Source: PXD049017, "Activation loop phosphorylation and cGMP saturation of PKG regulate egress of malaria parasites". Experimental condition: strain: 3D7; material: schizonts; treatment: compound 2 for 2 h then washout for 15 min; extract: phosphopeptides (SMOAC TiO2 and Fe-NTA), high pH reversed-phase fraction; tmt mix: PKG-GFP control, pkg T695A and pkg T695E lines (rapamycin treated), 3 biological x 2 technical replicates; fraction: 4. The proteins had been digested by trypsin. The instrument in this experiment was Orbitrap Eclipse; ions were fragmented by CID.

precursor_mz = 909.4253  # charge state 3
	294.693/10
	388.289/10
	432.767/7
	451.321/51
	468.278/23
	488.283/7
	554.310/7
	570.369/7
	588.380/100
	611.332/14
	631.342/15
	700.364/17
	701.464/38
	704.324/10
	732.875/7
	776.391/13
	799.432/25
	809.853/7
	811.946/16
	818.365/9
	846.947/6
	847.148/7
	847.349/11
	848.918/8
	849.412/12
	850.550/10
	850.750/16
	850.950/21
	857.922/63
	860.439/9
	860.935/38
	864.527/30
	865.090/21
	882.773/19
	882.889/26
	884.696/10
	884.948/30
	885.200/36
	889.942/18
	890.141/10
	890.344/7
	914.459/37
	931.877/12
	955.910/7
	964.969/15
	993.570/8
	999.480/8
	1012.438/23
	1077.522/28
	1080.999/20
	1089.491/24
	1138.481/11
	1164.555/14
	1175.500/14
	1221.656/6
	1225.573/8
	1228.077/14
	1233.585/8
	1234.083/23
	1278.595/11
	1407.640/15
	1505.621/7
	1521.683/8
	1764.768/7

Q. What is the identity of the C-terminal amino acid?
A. Residue: lysine (K).

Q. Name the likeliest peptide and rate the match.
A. (tmtpro)-YYS(ph)VDYSNENNEYIHK(tmtpro)
Confidence in the match: 99%

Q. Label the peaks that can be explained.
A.
| m/z | ion |
|---|---|
| 294.693 | y2^2 |
| 432.767 | y4^2 |
| 451.321 | y1 |
| 468.278 | b1 |
| 488.283 | y5-H2O^2 |
| 554.310 | y6^2 |
| 570.369 | y2-H2O |
| 588.380 | y2 |
| 611.332 | y7^2 |
| 631.342 | b2 |
| 700.364 | b3-H3PO4 |
| 701.464 | y3 |
| 732.875 | y9^2 |
| 776.391 | y10^2 |
| 799.432 | b4-H3PO4 |
| 848.918 | y11-H2O^2 |
| 849.412 | y11-NH3^2 |
| 857.922 | y11^2 |
| 864.527 | y4 |
| 914.459 | b5-H3PO4 |
| 964.969 | y13^2 |
| 993.570 | y5 |
| 999.480 | y14-H3PO4^2 |
| 1012.438 | b5 |
| 1077.522 | b6-H3PO4 |
| 1089.491 | b15-H3PO4^2 |
| 1138.481 | b15^2 |
| 1164.555 | b7-H3PO4 |
| 1175.500 | b6 |
| 1221.656 | y7 |
| 1278.595 | b8-H3PO4 |
| 1407.640 | b9-H3PO4 |
| 1505.621 | b9 |
| 1521.683 | b10-H3PO4 |
| 1764.768 | b12-H3PO4 |

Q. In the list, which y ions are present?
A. y1, y2, y3, y4, y5, y6, y7, y9, y10, y11 and y13.